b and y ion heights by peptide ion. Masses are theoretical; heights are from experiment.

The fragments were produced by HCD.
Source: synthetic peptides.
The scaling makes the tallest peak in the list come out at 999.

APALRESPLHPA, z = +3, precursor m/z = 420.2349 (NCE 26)
<pre>
169.097;125 (b2)
187.108;940 (y2)
240.134;12 (b3)
267.655;17 (y5^2)
324.167;52 (y3)
363.201;16 (b7^2)
453.743;32 (y8^2)
468.269;8 (b9^2)
510.285;195 (y9^2)
534.303;44 (y5)
536.799;41 (b10^2)
545.804;999 (y10^2)
585.325;11 (b11^2)
594.330;641 (y11^2)
621.336;16 (y6)
725.394;11 (b7)
935.531;102 (b9)
</pre>

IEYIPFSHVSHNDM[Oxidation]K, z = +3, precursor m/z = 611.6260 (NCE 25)
<pre>
147.113;4 (y1)
243.134;282 (b2)
294.148;55 (y2)
406.197;158 (b3)
492.222;4 (y8^2)
519.281;25 (b4)
523.218;9 (y4)
535.738;22 (y9^2)
609.272;18 (y10^2)
657.798;999 (y11^2)
660.277;11 (y5)
714.340;156 (y12^2)
747.309;35 (y6)
770.365;13 (b13^2)
795.872;711 (y13^2)
846.377;14 (y7)
860.393;253 (y14^2)
983.436;9 (y8)
1070.468;10 (y9)
1314.590;43 (y11)
</pre>

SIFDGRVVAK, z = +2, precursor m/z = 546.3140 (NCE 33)
<pre>
147.113;469 (y1)
201.123;317 (b2)
218.150;177 (y2)
315.208;78 (y6^2)
446.256;295 (y8^2)
502.798;92 (y9^2)
629.409;338 (y6)
744.436;302 (y7)
775.410;50 (b7)
874.478;210 (b8)
891.505;999 (y8)
945.515;188 (b9)
</pre>

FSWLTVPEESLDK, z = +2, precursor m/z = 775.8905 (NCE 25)
<pre>
147.113;22 (y1)
235.108;21 (b2)
421.187;210 (b3)
462.256;52 (y4)
534.271;95 (b4)
635.319;49 (b5)
658.840;94 (y11^2)
720.341;25 (y6)
734.387;98 (b6)
817.394;999 (y7)
916.462;293 (y8)
1017.510;803 (y9)
1130.594;263 (y10)
1316.673;50 (y11)
</pre>

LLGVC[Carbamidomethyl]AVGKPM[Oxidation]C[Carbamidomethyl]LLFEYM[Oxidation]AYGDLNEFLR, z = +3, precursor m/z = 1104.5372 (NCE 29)
<pre>
175.119;162 (y1)
227.175;260 (b2)
284.197;351 (b3)
288.203;112 (y2)
383.265;141 (b4)
435.271;184 (y3)
543.296;72 (b5)
564.314;118 (y4)
614.333;191 (b6)
651.822;55 (b12^2)
672.816;42 (y11^2)
678.357;173 (y5)
708.364;80 (b13^2)
713.401;210 (b7)
754.348;68 (y12^2)
764.906;44 (b14^2)
770.423;45 (b8)
791.441;330 (y6)
898.518;97 (b9)
902.962;108 (b16^2)
906.468;234 (y7)
963.489;999 (y8)
1093.529;89 (b19^2)
1126.553;747 (y9)
1197.590;608 (y10)
1207.547;43 (y19^2)
1271.594;38 (y20^2)
1300.105;83 (y21^2)
1302.637;56 (b12)
1344.625;237 (y11)
1507.689;209 (y12)
1528.805;87 (b14)
1636.731;87 (y13)
1783.800;53 (y14)
</pre>

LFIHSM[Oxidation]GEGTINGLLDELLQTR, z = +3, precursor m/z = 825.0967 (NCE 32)
<pre>
175.119;120 (y1)
261.160;97 (b2)
276.167;257 (y2)
374.244;14 (b3)
404.225;424 (y3)
466.221;24 (b8^2)
494.277;17 (y8^2)
494.731;22 (b9^2)
511.303;107 (b4)
517.309;511 (y4)
545.255;109 (b10^2)
550.819;5 (y9^2)
598.335;49 (b5)
601.797;33 (b11^2)
630.393;346 (y5)
658.819;69 (b12^2)
687.330;551 (b13^2)
743.872;32 (b14^2)
745.370;70 (b6)
759.436;418 (y6)
800.414;5 (b15^2)
802.392;38 (b7)
857.927;16 (b16^2)
874.463;999 (y7)
922.448;7 (b17^2)
931.434;120 (b8)
987.547;807 (y8)
1089.503;174 (b10)
1100.631;82 (y9)
1157.652;175 (y10)
1202.587;88 (b11)
1271.695;199 (y11)
1316.630;42 (b12)
1373.652;105 (b13)
1384.779;18 (y12)
1486.736;40 (b14)
1599.820;8 (b15)
</pre>

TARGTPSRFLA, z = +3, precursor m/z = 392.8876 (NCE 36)
<pre>
165.100;12 (b3^2)
173.092;62 (b2)
193.611;8 (b4^2)
203.139;51 (y2)
244.135;75 (b5^2)
292.661;19 (b6^2)
329.193;92 (b3)
345.700;63 (y6^2)
350.207;10 (y3)
386.215;125 (b4)
396.224;35 (y7^2)
414.228;999 (b8^2)
487.262;391 (b5)
487.762;109 (b9^2)
502.785;59 (y9^2)
506.309;109 (y4)
538.304;112 (y10^2)
544.304;20 (b10^2)
584.315;20 (b6)
593.341;572 (y5)
671.347;96 (b7)
690.393;477 (y6)
848.462;24 (y8)
</pre>